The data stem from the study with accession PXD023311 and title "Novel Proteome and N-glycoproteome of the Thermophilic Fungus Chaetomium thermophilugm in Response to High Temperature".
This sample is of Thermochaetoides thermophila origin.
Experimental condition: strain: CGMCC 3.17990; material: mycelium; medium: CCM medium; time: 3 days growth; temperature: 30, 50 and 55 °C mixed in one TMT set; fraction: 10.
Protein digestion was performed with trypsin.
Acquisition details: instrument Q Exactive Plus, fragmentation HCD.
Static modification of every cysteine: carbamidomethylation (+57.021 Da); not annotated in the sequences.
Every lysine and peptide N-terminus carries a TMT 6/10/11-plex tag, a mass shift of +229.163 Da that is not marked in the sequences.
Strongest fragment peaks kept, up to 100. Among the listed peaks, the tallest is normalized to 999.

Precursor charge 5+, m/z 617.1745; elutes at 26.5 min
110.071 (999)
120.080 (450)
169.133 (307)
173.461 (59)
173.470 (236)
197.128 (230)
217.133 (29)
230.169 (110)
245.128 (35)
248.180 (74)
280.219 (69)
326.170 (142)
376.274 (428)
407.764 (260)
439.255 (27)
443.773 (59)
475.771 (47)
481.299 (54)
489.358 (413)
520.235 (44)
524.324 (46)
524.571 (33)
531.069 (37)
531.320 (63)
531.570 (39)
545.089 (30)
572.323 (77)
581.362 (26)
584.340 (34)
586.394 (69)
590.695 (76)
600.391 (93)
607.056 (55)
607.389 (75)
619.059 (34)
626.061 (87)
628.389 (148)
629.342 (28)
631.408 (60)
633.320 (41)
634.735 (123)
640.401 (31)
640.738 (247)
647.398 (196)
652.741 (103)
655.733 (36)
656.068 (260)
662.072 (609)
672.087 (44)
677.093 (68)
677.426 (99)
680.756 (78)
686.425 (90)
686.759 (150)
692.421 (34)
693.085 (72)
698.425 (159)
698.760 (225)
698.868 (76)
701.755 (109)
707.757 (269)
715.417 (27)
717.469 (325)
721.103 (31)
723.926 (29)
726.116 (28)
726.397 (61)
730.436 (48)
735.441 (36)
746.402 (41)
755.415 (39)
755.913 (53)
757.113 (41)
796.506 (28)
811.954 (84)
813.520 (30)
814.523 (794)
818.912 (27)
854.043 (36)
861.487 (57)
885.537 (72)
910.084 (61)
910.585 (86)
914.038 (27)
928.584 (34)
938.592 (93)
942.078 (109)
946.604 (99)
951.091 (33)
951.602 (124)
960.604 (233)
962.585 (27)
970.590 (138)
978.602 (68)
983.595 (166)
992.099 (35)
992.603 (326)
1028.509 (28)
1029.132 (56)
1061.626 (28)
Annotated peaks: immonium H at 110.071, y5 at 814.523, b13+++ at 662.072, immonium F at 120.080, y1 at 376.274, y2 at 489.358, b13++ at 992.603, y4 at 717.469, internal PV-CO at 169.133, b14+++ at 707.757, y5++ at 407.764, internal PV at 197.128, b13-H2O++ at 983.595, b12+++ at 628.389, internal PVE at 326.170, whole tag at 230.169, b12++ at 942.078, y3-H2O at 600.391, b11+++ at 590.695, b11++ at 885.537, y6++ at 481.299, b4++ at 475.771, internal FP at 245.128, internal FP-CO at 217.133, b8++ at 723.926, y5-H2O at 796.506, internal PVEI at 439.255, b8-NH3++ at 715.417
Proposed peptide: KM(+15.99)TDIINRPILLTHFPVEIK (very strong)
Calculated monoisotopic mass: 3080.8393 Da
Share of listed intensity explained: 55%
Bonds covered: 10 of 19
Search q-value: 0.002
Observed mass: 3080.836 Da
Residues whose order the peaks leave open: K1-D4, I5-R8, P9-L11, V17-E18